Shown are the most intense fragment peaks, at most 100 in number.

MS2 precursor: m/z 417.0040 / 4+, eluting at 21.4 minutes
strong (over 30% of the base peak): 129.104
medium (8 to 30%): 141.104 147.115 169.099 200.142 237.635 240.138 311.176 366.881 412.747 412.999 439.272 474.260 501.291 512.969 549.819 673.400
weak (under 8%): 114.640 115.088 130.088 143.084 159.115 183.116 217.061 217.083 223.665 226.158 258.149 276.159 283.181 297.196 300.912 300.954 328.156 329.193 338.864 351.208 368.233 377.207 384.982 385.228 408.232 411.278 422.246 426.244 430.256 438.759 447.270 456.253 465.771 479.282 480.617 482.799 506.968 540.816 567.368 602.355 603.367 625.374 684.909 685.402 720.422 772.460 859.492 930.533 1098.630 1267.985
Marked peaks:
* 147.115 = y_1 +K
* 276.159 = y_2 +E
* 377.207 = y_3 +T
* 474.260 = y_4 +P
* 237.635 = y_4^2+
* 602.355 = y_5 +K
* 673.400 = y_6 +A
* 772.460 = y_7 +V
* 859.492 = y_8 +S
* 430.256 = y_8^2+
* 930.533 = y_9 +A
* 465.771 = y_9^2+
* 501.291 = y_10^2+ +A
* 1098.630 = y_11 +P
* 549.819 = y_11^2+
* 366.881 = y_11^3+
* 684.909 = y_14^2+ +AAK
* 720.422 = y_15^2+ +A
* 480.617 = y_15^3+
* 512.969 = y_16^3+ +P
* 384.982 = y_16^4+
* 226.158 = b_2 +KP
* 297.196 = b_3 +A
* 368.233 = b_4 +A
* 439.272 = b_5 +A
* 567.368 = b_6 +K
* 447.270 = b_10^2+
* 506.968 = b_16^3+
* 129.104 = y_1-H2O
* 130.088 = y_1-NH3
* 258.149 = y_2-H2O
* 456.253 = y_4-H2O
* 540.816 = y_11-H2O^2+
* 351.208 = b_4-NH3
* 422.246 = b_5-NH3
* 438.759 = b_10-NH3^2+
* 411.278 = a_5
* 412.747 = parent-NH3^4+
* 115.088 = AA-CO internal
* 141.104 = PA-CO internal
* 143.084 = AA internal
* 169.099 = PA internal
* 200.142 = AK internal
* 240.138 = PAA internal
* 311.176 = PAAA internal
* 328.156 = PTE internal
* 412.999 = parent-NH3^4+ 13C
Hits:
1) KPAAAKPAASVAKPTEK, very strong
Modified residues: none
Formula: C74H129N21O22
Precursor error: +14.9 ppm
Share of listed intensity explained: 89%
Bond coverage: 16 of 16
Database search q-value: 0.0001
Protein: Small ribosomal subunit protein bS16 (rpsP, A0A9Q3XUV9)
Residues: 91-107
Neutral mass: 1663.987 Da
Order not fixed by the main ion series: none

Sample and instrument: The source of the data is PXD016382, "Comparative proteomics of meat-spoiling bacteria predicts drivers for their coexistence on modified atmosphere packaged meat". The sample: material: bacterial cells; medium: meat simulation medium; time: exponential growth phase. Protein digestion was performed with trypsin. Spectra from Q Exactive HF-X, fragmentation method HCD.